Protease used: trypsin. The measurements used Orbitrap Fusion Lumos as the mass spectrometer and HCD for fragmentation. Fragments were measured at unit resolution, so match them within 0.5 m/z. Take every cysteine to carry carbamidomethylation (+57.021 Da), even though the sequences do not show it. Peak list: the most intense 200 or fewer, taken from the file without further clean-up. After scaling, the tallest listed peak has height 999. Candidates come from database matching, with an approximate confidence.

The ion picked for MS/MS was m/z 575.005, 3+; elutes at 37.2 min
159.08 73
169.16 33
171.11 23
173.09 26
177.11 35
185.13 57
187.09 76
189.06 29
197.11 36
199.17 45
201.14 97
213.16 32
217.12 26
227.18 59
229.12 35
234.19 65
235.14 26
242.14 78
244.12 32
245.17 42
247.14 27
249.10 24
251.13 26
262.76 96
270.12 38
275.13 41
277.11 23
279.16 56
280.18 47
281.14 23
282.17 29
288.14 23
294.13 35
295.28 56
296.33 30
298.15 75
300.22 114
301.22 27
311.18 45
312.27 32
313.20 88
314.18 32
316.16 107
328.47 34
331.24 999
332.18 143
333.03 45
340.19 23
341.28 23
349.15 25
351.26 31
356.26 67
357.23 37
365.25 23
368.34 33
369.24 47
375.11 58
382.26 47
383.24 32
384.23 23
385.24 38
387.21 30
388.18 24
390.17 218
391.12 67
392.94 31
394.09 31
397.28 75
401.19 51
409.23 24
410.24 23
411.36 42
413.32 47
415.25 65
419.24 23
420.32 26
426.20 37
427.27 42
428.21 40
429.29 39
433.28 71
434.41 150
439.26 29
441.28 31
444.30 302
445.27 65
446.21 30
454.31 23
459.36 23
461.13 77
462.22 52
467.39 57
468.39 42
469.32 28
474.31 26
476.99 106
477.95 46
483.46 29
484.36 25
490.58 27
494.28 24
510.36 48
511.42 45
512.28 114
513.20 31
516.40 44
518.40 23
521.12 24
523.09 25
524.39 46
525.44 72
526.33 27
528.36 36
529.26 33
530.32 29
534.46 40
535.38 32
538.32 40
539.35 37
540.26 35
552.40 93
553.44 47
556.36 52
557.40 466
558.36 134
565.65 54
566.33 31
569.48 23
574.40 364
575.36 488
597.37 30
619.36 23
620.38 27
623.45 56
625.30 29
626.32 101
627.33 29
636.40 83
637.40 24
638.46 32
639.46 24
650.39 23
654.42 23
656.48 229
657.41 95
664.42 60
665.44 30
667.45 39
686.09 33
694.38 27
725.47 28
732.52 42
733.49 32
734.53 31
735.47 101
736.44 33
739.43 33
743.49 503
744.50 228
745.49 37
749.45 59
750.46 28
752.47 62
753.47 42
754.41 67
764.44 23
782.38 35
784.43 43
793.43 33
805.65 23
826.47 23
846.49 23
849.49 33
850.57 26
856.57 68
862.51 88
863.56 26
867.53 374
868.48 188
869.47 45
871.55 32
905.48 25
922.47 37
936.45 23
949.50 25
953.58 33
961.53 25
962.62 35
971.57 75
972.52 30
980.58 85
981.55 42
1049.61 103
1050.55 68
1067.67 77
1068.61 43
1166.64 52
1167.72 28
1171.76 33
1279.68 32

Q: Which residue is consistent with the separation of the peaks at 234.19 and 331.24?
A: The difference is 97.05, which corresponds to proline (P), residue mass 97.05.

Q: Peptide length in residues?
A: Its length is 16 residues.

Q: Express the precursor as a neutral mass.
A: Result 1721.993 Da; calc: (m/z − 1.00728) × 3.

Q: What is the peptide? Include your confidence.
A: {"IKNPVAEDLSVIIPSK": "99%"}

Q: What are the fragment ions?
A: y2 (234.19); y3-H2O (313.20); y3 (331.24); b3 (356.26); b8^2 (434.41); y4 (444.30); y4 M+1 (445.27); b5 (552.40); y5 (557.40); y5 M+1 (558.36); b6 (623.45); y6 (656.48); y6 M+1 (657.41); b7-NH3 (735.47); b7-NH3 M+1 (736.44); y7 (743.49); y7 M+1 (744.50); b7 (752.47); y8 (856.57); b8 (867.53); b8 M+1 (868.48); y9 (971.57); y9 M+1 (972.52); b9 (980.58); b9 M+1 (981.55); b10-H2O (1049.61); b10 (1067.67); b10 M+1 (1068.61); b11 (1166.64); b11 M+1 (1167.72); y11 (1171.76)

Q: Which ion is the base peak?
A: The annotation at m/z 331.24 is y3, which stands for the last 3 residues (PSK), charge 1+.